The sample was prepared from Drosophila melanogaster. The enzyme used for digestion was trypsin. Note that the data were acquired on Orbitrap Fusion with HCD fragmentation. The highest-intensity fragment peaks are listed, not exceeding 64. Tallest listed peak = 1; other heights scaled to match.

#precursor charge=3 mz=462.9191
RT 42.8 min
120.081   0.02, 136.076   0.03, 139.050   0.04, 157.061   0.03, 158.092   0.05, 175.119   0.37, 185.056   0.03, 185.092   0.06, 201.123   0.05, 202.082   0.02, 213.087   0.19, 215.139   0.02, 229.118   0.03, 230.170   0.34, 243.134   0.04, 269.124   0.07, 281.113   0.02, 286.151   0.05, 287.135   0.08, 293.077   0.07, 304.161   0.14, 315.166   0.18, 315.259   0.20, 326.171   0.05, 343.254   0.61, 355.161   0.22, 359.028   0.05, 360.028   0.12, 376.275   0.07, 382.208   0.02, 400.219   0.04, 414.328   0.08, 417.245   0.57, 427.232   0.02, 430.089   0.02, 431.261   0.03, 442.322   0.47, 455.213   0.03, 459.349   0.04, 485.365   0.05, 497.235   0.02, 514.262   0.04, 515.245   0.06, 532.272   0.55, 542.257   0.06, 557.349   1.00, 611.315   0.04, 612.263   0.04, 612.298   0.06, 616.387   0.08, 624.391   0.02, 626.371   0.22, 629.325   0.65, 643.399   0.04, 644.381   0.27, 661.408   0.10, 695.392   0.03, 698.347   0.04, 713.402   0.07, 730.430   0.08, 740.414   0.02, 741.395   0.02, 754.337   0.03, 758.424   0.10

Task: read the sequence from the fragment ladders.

The uncharged mass of the precursor at m/z 462.9191 (3+) is 1385.735 Da.

y ladder, starting at 19.018 for water plus a proton, read from the C-terminus:
y1 175.119: +156.101 = R
y2 304.161: +129.042 = E
y3 417.245: +113.084 = L/I
y4 532.272: +115.027 = D
y5 629.325: +97.053 = P
Intact peptide (MH+) less the final y ion: 757.42 = residues left unassigned

Start at 1.007 (a proton) and follow the b series from the N-terminus:
b1 343.254: +342.247 = L/I with the terminal +229.16
b2 442.322: +99.068 = V
b3 557.349: +115.027 = D
b4 644.381: +87.032 = S
b5 758.424: +114.043 = N

Peptide: (+229.16)-LVDSNPDIER | calculated mass: 1385.735 Da. The masses do not tell L from I, so that choice is not read from the ladders.

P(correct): 0.99
Matched peaks:
175.119: y1
304.161: y2
417.245: y3
532.272: y4
629.325: y5
315.166: y5++
343.254: b1
442.322: b2
557.349: b3
644.381: b4
758.424: b5
158.092: y1-NH3
286.151: y2-H2O
287.135: y2-NH3
400.219: y3-NH3
514.262: y4-H2O
515.245: y4-NH3
611.315: y5-H2O
612.298: y5-NH3
626.371: b4-H2O
740.414: b5-H2O
741.395: b5-NH3
315.259: a1
414.328: a2
616.387: a4
730.430: a5
185.092: int(PD-CO)
201.123: int(DI-CO)
202.082: int(SN)
213.087: int(PD)
215.139: int(IE-CO)
229.118: int(DI)
243.134: int(IE)
326.171: int(PDI)
455.213: int(PDIE)
230.170: intact tag